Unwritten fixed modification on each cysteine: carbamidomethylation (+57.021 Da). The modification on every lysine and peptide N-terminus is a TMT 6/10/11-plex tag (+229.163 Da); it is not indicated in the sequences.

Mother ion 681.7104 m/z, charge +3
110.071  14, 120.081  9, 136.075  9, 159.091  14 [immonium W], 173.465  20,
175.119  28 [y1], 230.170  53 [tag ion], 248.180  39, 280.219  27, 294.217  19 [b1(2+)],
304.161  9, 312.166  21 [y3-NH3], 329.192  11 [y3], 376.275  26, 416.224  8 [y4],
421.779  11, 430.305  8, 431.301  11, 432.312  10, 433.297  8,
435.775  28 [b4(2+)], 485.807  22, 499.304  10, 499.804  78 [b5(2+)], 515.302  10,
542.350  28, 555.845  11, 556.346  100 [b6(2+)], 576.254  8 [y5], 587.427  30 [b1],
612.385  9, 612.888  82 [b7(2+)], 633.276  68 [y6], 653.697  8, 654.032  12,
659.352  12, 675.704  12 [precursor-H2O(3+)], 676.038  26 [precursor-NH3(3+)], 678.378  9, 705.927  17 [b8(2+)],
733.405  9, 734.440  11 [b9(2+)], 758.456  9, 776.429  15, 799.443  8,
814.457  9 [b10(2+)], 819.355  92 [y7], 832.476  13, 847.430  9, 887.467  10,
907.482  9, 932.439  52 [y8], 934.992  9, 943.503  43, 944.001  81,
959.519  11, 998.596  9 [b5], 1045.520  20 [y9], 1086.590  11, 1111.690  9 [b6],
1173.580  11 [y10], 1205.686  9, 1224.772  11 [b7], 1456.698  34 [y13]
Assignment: KPGEQLLWGCSPGR
Certainty: 0.99
Modified residues: only the fixed ones
Elemental formula: C85[13C]8H149N23[15N]2O24S
Calculated monoisotopic mass: 2042.1137 Da
Mass error: -2.1 ppm
Share of listed intensity explained: 60%
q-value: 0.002
Source protein: Uncharacterized protein (CTHT_0037870, G0S879)
Protein's organism: Chaetomium thermophilum
Precursor neutral mass: 2042.109 Da
Termini: one end was not made by the enzyme

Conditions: Organism(s): Thermochaetoides thermophila. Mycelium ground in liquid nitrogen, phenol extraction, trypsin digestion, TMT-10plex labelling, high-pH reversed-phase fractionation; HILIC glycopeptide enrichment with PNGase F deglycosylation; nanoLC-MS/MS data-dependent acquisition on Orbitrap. The peptides result from digestion with trypsin. Run on Q Exactive Plus, fragmented with HCD.